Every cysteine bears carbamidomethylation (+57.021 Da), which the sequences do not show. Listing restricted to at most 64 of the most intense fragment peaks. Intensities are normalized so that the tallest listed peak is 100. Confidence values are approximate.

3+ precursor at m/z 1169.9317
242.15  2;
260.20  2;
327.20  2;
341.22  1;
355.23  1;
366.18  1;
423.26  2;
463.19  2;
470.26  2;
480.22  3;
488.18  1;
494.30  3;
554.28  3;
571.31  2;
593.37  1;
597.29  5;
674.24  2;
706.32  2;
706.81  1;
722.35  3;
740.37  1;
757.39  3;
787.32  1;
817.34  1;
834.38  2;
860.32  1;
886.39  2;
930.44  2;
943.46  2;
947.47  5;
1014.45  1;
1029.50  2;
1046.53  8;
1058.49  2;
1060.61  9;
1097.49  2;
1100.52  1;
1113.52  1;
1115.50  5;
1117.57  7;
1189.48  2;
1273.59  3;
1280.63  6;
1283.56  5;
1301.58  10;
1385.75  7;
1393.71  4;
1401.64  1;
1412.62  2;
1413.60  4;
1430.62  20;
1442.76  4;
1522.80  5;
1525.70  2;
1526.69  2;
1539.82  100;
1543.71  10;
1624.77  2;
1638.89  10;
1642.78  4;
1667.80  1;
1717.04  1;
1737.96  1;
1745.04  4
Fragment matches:
b2 242.15
y2 260.20
internal VQV 327.20
internal LVQ 341.22
b3 355.23
internal PGPN 366.18
y3 423.26
b4 470.26
internal PGPNN 480.22
internal WGED 488.18
y4 494.30
b5-NH3 554.28
b5 571.31
y5 593.37
b6-NH3 740.37
b6 757.39
b8 943.46
b9 1058.49
y9 1060.61
b10-H2O 1097.49
b10 1115.50
a11 1273.59
b11-H2O 1283.56
b11 1301.58
y12 1385.75
b12-H2O 1412.62
b12-NH3 1413.60
b12 1430.62
y13 1442.76
y14-NH3 1522.80
b13-H2O 1525.70
b13-NH3 1526.69
y14 1539.82
b13 1543.71
b14-H2O 1624.77
y15 1638.89
b14 1642.78
y16 1737.96
Rank 1: QILDTWGEDGWELVQVVPGPNNPEQLVAYLK (confident)
Mods: none; Formula: C161H243N39O49; Theoretical neutral mass: 3506.7722 Da; Share of listed intensity explained: 77%; From protein: DUF4177 domain-containing protein (SRIMR7_17830, A0ABY3Z1M3); Location: 18-48; Protein's organism: Streptomyces rimosus; Order not shown by the fragments: Q1-I2, G7-E8, P20-N22, P23-L26, L30-K31

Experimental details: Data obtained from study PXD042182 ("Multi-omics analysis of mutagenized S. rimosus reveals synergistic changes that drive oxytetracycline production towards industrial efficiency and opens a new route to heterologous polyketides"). The sample derives from Streptomyces rimosus subsp. rimosus. Sample details: material: cells. Enzyme used for proteolysis: trypsin. Acquisition instrument: Q Exactive HF. Processing: isotope clusters collapsed and converted to charge 1; other peaks left as measured.